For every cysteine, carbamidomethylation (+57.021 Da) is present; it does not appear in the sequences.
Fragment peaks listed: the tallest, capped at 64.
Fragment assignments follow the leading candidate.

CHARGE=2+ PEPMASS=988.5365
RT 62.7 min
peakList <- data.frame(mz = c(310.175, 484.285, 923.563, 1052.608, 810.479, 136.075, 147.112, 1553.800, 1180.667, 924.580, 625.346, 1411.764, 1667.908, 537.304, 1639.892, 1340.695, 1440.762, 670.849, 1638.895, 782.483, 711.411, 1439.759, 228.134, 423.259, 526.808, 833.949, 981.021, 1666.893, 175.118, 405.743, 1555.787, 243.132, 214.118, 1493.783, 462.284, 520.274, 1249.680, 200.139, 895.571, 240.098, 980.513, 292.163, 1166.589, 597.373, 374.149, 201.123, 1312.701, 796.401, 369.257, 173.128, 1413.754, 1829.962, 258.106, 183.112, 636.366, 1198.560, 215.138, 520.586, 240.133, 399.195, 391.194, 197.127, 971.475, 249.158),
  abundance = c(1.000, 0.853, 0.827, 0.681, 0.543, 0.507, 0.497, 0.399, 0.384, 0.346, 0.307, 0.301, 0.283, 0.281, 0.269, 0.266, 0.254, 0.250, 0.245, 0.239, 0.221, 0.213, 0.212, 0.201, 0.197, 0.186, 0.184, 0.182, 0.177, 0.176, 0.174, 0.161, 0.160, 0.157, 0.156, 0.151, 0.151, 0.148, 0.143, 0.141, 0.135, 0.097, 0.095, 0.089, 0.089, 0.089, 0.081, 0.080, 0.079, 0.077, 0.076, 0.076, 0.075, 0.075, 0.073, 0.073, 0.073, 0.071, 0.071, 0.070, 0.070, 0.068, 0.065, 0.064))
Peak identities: Y immonium = 136.075, y1+ = 147.112, internal LN-CO = 200.139, internal NV = 214.118, internal IE-CO = 215.138, internal LN = 228.134, internal EQ-H2O = 240.098, internal IE = 243.132, internal EQ = 258.106, y2-H2O+ = 292.163, y2+ = 310.175, b3+ = 369.257, internal CVN = 374.149, internal NLY = 391.194, y3+ = 423.259, b8++ = 462.284, b4+ = 484.285, y4-NH3+ = 520.274, b9++ = 526.808, y4+ = 537.304, b5+ = 597.373, y5+ = 636.366, b11++ = 670.849, b6+ = 711.411, a7+ = 782.483, y6+ = 796.401, b7+ = 810.479, b14++ = 833.949, a8+ = 895.571, b8+ = 923.563, b9+ = 1052.608, y9+ = 1166.589, b10+ = 1180.667, a11+ = 1312.701, b11+ = 1340.695, a12+ = 1411.764, b12+ = 1439.759, b12+ 13C = 1440.762, b13+ = 1553.800, a14+ = 1638.895, a14+ 13C = 1639.892, b14+ = 1666.893, b14+ 13C = 1667.908, b15+ = 1829.962
Leading candidate: RLVDLNVIEQCVNLYK
Est. probability: 99%
PTMs: only the fixed ones | Precursor mass error: +1.2 ppm | Explained intensity: 82% | Bonds covered: 13 of 15 | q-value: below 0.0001 | Source protein: Carbonic anhydrase (CA, Q945G8) | Position in protein: 202-217 | Order not fixed by the main ion series: R1-V3

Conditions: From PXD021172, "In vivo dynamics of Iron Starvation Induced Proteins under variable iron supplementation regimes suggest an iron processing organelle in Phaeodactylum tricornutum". Species sampled: Phaeodactylum tricornutum. Sample conditions: material: cells. The digesting enzyme was trypsin. The experiment used Q Exactive Plus as its mass spectrometer.